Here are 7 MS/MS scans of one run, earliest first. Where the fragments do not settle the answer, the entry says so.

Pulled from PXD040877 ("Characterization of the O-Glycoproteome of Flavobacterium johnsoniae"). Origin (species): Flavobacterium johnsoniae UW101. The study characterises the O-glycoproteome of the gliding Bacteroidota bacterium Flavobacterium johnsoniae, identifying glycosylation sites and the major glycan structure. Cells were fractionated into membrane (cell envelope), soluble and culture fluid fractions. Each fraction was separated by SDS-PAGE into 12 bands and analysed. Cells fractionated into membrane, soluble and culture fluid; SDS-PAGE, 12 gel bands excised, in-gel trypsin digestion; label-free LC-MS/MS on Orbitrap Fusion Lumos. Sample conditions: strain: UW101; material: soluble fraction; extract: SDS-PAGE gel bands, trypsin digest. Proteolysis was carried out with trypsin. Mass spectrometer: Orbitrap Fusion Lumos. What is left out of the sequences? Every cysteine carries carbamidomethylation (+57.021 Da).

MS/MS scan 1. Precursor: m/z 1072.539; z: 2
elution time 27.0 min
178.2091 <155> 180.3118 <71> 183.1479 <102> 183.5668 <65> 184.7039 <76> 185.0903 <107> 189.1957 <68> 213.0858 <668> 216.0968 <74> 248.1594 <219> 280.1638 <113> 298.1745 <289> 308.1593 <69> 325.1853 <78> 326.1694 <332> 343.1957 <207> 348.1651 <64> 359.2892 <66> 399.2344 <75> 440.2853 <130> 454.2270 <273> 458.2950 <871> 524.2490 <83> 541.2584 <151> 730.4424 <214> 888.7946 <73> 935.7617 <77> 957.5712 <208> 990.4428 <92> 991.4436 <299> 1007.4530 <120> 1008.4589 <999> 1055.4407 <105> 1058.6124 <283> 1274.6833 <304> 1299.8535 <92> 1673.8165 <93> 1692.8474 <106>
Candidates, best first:
1. (+26.02)-EGLQSSNQSETGGLSGKPLTK (confidence 0.90)
Precursor neutral mass: 2143.063 Da
Matched peaks:
178.2091 <155>(?) 180.3118 <71>(?) 183.1479 <102>(?) 183.5668 <65>(?) 184.7039 <76>(?) 185.0903 <107>(a2) 189.1957 <68>(?) 213.0858 <668>(b2) 216.0968 <74>(internal QS) 248.1594 <219>(y2) 280.1638 <113>(?) 298.1745 <289>(a3) 308.1593 <69>(b3-H2O) 325.1853 <78>(?) 326.1694 <332>(b3) 343.1957 <207>(?) 348.1651 <64>(?) 359.2892 <66>(?) 399.2344 <75>(?) 440.2853 <130>(y4-H2O) 454.2270 <273>(b4) 458.2950 <871>(y4) 524.2490 <83>(?) 541.2584 <151>(b5) 730.4424 <214>(y7) 888.7946 <73>(?) 935.7617 <77>(?) 957.5712 <208>(y10) 990.4428 <92>(?) 991.4436 <299>(?) 1007.4530 <120>(?) 1008.4589 <999>(?) 1055.4407 <105>(?) 1058.6124 <283>(y11) 1274.6833 <304>(y13) 1299.8535 <92>(?) 1673.8165 <93>(y17-NH3) 1692.8474 <106>(?)

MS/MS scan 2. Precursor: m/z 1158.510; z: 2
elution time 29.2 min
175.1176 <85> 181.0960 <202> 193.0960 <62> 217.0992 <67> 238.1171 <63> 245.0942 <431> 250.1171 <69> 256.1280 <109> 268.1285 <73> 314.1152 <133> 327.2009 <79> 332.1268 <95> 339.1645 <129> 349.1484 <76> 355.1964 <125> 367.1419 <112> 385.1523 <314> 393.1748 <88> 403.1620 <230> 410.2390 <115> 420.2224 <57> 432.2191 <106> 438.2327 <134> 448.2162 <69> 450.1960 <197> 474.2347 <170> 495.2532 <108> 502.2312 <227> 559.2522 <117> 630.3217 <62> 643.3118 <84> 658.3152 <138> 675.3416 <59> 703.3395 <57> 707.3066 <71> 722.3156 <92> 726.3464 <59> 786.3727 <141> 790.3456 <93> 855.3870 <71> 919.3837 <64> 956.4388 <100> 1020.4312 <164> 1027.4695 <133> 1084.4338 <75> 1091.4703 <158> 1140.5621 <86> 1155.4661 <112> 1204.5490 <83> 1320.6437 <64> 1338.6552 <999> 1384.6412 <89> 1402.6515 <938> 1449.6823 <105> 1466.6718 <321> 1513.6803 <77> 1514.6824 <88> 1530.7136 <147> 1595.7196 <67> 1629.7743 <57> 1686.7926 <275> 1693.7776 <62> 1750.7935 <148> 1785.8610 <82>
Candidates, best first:
1. M(+15.99)PSAVGYQPTLATEM(+31.99)GAMQER (confidence 0.45)
2. M(+15.99)PSAVGYQPTLATEMGAM(+31.99)QER (confidence 0.35)
Precursor neutral mass: 2315.005 Da
Matched peaks (first sequence):
175.1176 <85>(y1) 181.0960 <202>(b2-CH4SO) 193.0960 <62>(?) 217.0992 <67>(a2) 238.1171 <63>(internal PSA-H2O) 245.0942 <431>(b2) 250.1171 <69>(?) 256.1280 <109>(internal PSA) 268.1285 <73>(b3-CH4SO) 314.1152 <133>(b3-H2O) 327.2009 <79>(?) 332.1268 <95>(b3) 339.1645 <129>(b4-CH4SO) 349.1484 <76>(internal GYQ) 355.1964 <125>(internal PSAV) 367.1419 <112>(?) 385.1523 <314>(b4-H2O) 393.1748 <88>(?) 403.1620 <230>(b4) 410.2390 <115>(?) 420.2224 <57>(?) 432.2191 <106>(y3) 438.2327 <134>(b5-CH4SO) 448.2162 <69>(internal VGYQ) 450.1960 <197>(?) 474.2347 <170>(a5) 495.2532 <108>(b6-CH4SO) 502.2312 <227>(b5) 559.2522 <117>(b6) 630.3217 <62>(?) 643.3118 <84>(?) 658.3152 <138>(b7-CH4SO) 675.3416 <59>(?) 703.3395 <57>(?) 707.3066 <71>(?) 722.3156 <92>(b7) 726.3464 <59>(?) 786.3727 <141>(b8-CH4SO) 790.3456 <93>(?) 855.3870 <71>(?) 919.3837 <64>(?) 956.4388 <100>(?) 1020.4312 <164>(?) 1027.4695 <133>(y19-H2O++) 1084.4338 <75>(y9) 1091.4703 <158>(?) 1140.5621 <86>(?) 1155.4661 <112>(y10) 1204.5490 <83>(?) 1320.6437 <64>(?) 1338.6552 <999>(?) 1384.6412 <89>(?) 1402.6515 <938>(?) 1449.6823 <105>(?) 1466.6718 <321>(?) 1513.6803 <77>(?) 1514.6824 <88>(?) 1530.7136 <147>(?) 1595.7196 <67>(?) 1629.7743 <57>(?) 1686.7926 <275>(?) 1693.7776 <62>(?) 1750.7935 <148>(?) 1785.8610 <82>(?)

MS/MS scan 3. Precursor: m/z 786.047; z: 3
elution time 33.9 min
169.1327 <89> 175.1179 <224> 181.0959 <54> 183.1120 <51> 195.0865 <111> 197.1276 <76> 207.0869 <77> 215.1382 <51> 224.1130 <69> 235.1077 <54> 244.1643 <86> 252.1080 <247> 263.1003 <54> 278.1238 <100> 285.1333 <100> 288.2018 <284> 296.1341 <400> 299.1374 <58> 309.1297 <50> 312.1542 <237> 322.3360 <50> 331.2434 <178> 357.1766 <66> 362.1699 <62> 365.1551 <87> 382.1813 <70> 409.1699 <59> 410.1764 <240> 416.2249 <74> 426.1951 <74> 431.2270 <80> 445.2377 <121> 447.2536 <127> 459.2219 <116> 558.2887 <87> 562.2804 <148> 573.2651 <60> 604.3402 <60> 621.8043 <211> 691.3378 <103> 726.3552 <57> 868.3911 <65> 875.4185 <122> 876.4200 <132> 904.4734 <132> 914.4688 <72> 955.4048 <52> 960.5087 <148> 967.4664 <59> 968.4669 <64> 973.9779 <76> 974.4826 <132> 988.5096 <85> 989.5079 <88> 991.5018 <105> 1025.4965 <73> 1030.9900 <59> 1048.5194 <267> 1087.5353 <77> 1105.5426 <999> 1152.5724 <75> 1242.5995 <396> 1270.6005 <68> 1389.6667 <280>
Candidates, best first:
1. TGHNPVDFVFHGGSGSTLEEIR (confidence 0.99)
Precursor neutral mass: 2355.119 Da
Matched peaks:
169.1327 <89>(internal PV-CO) 175.1179 <224>(y1) 181.0959 <54>(?) 183.1120 <51>(?) 195.0865 <111>(internal GH) 197.1276 <76>(internal PV) 207.0869 <77>(?) 215.1382 <51>(internal TL) 224.1130 <69>(internal HN-CO) 235.1077 <54>(internal DF-CO) 244.1643 <86>(?) 252.1080 <247>(internal HN) 263.1003 <54>(internal DF) 278.1238 <100>(b3-H2O) 285.1333 <100>(internal FH) 288.2018 <284>(y2) 296.1341 <400>(b3) 299.1374 <58>(?) 309.1297 <50>(internal GHN) 312.1542 <237>(internal PVD) 322.3360 <50>(?) 331.2434 <178>(?) 357.1766 <66>(?) 362.1699 <62>(internal VDF) 365.1551 <87>(?) 382.1813 <70>(a4) 409.1699 <59>(?) 410.1764 <240>(b4) 416.2249 <74>(?) 426.1951 <74>(internal NPVD) 431.2270 <80>(?) 445.2377 <121>(?) 447.2536 <127>(?) 459.2219 <116>(internal PVDF) 558.2887 <87>(internal PVDFV) 562.2804 <148>(?) 573.2651 <60>(?) 604.3402 <60>(?) 621.8043 <211>(y12++) 691.3378 <103>(?) 726.3552 <57>(?) 868.3911 <65>(b8) 875.4185 <122>(?) 876.4200 <132>(?) 904.4734 <132>(y8) 914.4688 <72>(?) 955.4048 <52>(?) 960.5087 <148>(?) 967.4664 <59>(b9) 968.4669 <64>(b9 isotope) 973.9779 <76>(y18++) 974.4826 <132>(y9-NH3) 988.5096 <85>(?) 989.5079 <88>(?) 991.5018 <105>(y9) 1025.4965 <73>(?) 1030.9900 <59>(?) 1048.5194 <267>(y10) 1087.5353 <77>(y11-H2O) 1105.5426 <999>(y11) 1152.5724 <75>(?) 1242.5995 <396>(y12) 1270.6005 <68>(?) 1389.6667 <280>(y13)

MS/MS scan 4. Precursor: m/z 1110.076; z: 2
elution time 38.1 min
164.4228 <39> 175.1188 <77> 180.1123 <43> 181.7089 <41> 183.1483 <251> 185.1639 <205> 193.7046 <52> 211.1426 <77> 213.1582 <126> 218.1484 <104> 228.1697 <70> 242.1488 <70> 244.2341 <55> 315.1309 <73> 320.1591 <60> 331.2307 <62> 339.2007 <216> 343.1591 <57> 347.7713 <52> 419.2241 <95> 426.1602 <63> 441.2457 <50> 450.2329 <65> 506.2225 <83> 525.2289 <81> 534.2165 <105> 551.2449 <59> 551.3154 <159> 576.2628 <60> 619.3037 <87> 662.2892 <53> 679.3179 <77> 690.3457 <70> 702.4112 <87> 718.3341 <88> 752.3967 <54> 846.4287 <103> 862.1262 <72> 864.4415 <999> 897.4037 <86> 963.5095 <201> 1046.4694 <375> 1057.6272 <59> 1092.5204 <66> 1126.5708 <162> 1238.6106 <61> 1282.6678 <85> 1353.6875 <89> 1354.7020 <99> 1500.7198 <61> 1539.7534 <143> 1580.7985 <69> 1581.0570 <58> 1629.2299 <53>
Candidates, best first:
1. LVEPIQGEAGVYVPSEGYLAK (confidence 0.99)
Precursor neutral mass: 2218.137 Da
Matched peaks:
164.4228 <39>(?) 175.1188 <77>(?) 180.1123 <43>(?) 181.7089 <41>(?) 183.1483 <251>(internal PI-CO) 185.1639 <205>(a2) 193.7046 <52>(?) 211.1426 <77>(internal PI) 213.1582 <126>(b2) 218.1484 <104>(y2) 228.1697 <70>(?) 242.1488 <70>(internal IQ) 244.2341 <55>(?) 315.1309 <73>(?) 320.1591 <60>(internal GVY) 331.2307 <62>(y3) 339.2007 <216>(internal PIQ) 343.1591 <57>(?) 347.7713 <52>(?) 419.2241 <95>(internal GVYV) 426.1602 <63>(?) 441.2457 <50>(?) 450.2329 <65>(?) 506.2225 <83>(?) 525.2289 <81>(?) 534.2165 <105>(internal PSEGY) 551.2449 <59>(?) 551.3154 <159>(y5) 576.2628 <60>(?) 619.3037 <87>(?) 662.2892 <53>(?) 679.3179 <77>(?) 690.3457 <70>(?) 702.4112 <87>(?) 718.3341 <88>(?) 752.3967 <54>(?) 846.4287 <103>(y8-H2O) 862.1262 <72>(?) 864.4415 <999>(y8) 897.4037 <86>(?) 963.5095 <201>(y9) 1046.4694 <375>(?) 1057.6272 <59>(?) 1092.5204 <66>(?) 1126.5708 <162>(y10) 1238.6106 <61>(?) 1282.6678 <85>(y12) 1353.6875 <89>(y13) 1354.7020 <99>(y13 isotope) 1500.7198 <61>(?) 1539.7534 <143>(y15) 1580.7985 <69>(?) 1581.0570 <58>(?) 1629.2299 <53>(?)

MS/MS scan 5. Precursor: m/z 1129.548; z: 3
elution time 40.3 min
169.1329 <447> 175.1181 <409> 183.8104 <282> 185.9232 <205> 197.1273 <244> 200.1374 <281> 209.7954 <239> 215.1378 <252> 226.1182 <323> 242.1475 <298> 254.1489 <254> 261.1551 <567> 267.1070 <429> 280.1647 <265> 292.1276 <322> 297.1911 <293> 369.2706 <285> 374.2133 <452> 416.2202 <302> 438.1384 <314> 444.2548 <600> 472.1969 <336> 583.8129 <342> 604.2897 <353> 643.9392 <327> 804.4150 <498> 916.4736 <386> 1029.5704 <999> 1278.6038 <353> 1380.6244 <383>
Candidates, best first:
1. KPATGAQVYIHYAGFLEDGTLFDSSIEDVNK via the M+1 peak (confidence 0.60)
Precursor neutral mass: 3385.622 Da (M+1 peak)
Matched peaks:
169.1329 <447>(?) 175.1181 <409>(?) 183.8104 <282>(?) 185.9232 <205>(?) 197.1273 <244>(?) 200.1374 <281>(?) 209.7954 <239>(?) 215.1378 <252>(?) 226.1182 <323>(?) 242.1475 <298>(?) 254.1489 <254>(?) 261.1551 <567>(y2) 267.1070 <429>(?) 280.1647 <265>(b3-NH3) 292.1276 <322>(internal YAG) 297.1911 <293>(b3) 369.2706 <285>(?) 374.2133 <452>(?) 416.2202 <302>(?) 438.1384 <314>(?) 444.2548 <600>(?) 472.1969 <336>(?) 583.8129 <342>(b11++) 604.2897 <353>(y5) 643.9392 <327>(?) 804.4150 <498>(y7) 916.4736 <386>(b9) 1029.5704 <999>(b10) 1278.6038 <353>(?) 1380.6244 <383>(?)

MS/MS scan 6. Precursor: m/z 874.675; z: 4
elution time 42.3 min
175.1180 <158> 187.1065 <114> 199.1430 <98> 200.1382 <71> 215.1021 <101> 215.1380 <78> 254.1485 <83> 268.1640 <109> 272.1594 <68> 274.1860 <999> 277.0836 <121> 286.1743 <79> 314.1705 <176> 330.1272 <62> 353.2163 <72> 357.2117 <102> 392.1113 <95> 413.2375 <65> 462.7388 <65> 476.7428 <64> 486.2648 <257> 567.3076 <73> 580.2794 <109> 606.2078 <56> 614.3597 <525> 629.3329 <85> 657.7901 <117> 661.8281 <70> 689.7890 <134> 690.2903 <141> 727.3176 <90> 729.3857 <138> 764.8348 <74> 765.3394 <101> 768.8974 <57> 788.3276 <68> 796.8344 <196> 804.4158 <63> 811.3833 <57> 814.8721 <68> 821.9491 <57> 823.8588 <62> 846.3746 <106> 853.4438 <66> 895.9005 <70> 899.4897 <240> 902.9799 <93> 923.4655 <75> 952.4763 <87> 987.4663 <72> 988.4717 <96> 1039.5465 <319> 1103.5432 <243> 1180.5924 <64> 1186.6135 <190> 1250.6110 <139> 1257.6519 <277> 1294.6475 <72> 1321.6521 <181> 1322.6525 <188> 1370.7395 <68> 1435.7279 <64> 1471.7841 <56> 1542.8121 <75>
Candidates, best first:
1. AKHQDMFLM(+31.99)EDVDVVVATIAFGM(+15.99)GIDKPDVR (confidence 0.55)
2. AKHQDM(+31.99)FLMEDVDVVVATIAFGM(+15.99)GIDKPDVR (confidence 0.35)
Precursor neutral mass: 3494.671 Da
Matched peaks (first sequence):
175.1180 <158>(y1) 187.1065 <114>(internal DV-CO) 199.1430 <98>(internal VV) 200.1382 <71>(b2) 215.1021 <101>(internal DV) 215.1380 <78>(internal TI) 254.1485 <83>(internal VAT-H2O) 268.1640 <109>(internal ATI-H2O) 272.1594 <68>(internal VAT) 274.1860 <999>(y2) 277.0836 <121>(?) 286.1743 <79>(internal ATI) 314.1705 <176>(internal VDV) 330.1272 <62>(internal DVD) 353.2163 <72>(?) 357.2117 <102>(internal IDK) 392.1113 <95>(?) 413.2375 <65>(internal VDVV) 462.7388 <65>(?) 476.7428 <64>(?) 486.2648 <257>(y4) 567.3076 <73>(?) 580.2794 <109>(b5) 606.2078 <56>(?) 614.3597 <525>(y5) 629.3329 <85>(?) 657.7901 <117>(?) 661.8281 <70>(?) 689.7890 <134>(b11++) 690.2903 <141>(b11++ isotope) 727.3176 <90>(?) 729.3857 <138>(y6) 764.8348 <74>(?) 765.3394 <101>(?) 768.8974 <57>(?) 788.3276 <68>(b13-NH3++) 796.8344 <196>(b13++) 804.4158 <63>(?) 811.3833 <57>(?) 814.8721 <68>(?) 821.9491 <57>(?) 823.8588 <62>(?) 846.3746 <106>(b14++) 853.4438 <66>(y16++) 895.9005 <70>(b15++) 899.4897 <240>(y8) 902.9799 <93>(y17++) 923.4655 <75>(?) 952.4763 <87>(?) 987.4663 <72>(?) 988.4717 <96>(?) 1039.5465 <319>(y10-CH4SO) 1103.5432 <243>(y10) 1180.5924 <64>(?) 1186.6135 <190>(y11-CH4SO) 1250.6110 <139>(y11) 1257.6519 <277>(y12-CH4SO) 1294.6475 <72>(?) 1321.6521 <181>(y12) 1322.6525 <188>(y12 isotope) 1370.7395 <68>(y13-CH4SO) 1435.7279 <64>(?) 1471.7841 <56>(y14-CH4SO) 1542.8121 <75>(y15-CH4SO)

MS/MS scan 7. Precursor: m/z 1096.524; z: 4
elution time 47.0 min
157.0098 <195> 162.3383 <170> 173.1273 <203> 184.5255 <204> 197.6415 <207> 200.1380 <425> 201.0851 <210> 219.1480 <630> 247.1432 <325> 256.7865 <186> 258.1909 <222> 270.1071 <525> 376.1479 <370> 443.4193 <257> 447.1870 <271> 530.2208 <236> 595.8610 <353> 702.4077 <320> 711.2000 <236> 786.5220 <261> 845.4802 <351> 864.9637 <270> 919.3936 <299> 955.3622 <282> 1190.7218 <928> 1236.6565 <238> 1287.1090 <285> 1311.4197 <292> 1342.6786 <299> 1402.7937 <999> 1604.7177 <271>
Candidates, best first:
1. VFPYDATYEDLNSFNPDGFFLSNGPGDPDPLHGVIEVAKK via the M+1 peak (confidence 0.55)
Precursor neutral mass: 4382.067 Da (M+1 peak)
Matched peaks:
157.0098 <195>(?) 162.3383 <170>(?) 173.1273 <203>(?) 184.5255 <204>(?) 197.6415 <207>(?) 200.1380 <425>(?) 201.0851 <210>(?) 219.1480 <630>(a2) 247.1432 <325>(b2) 256.7865 <186>(?) 258.1909 <222>(?) 270.1071 <525>(internal PDG) 376.1479 <370>(internal PYD) 443.4193 <257>(?) 447.1870 <271>(internal PYDA) 530.2208 <236>(?) 595.8610 <353>(y11++) 702.4077 <320>(?) 711.2000 <236>(?) 786.5220 <261>(?) 845.4802 <351>(?) 864.9637 <270>(y17++) 919.3936 <299>(?) 955.3622 <282>(?) 1190.7218 <928>(y11) 1236.6565 <238>(?) 1287.1090 <285>(?) 1311.4197 <292>(?) 1342.6786 <299>(?) 1402.7937 <999>(y13) 1604.7177 <271>(?)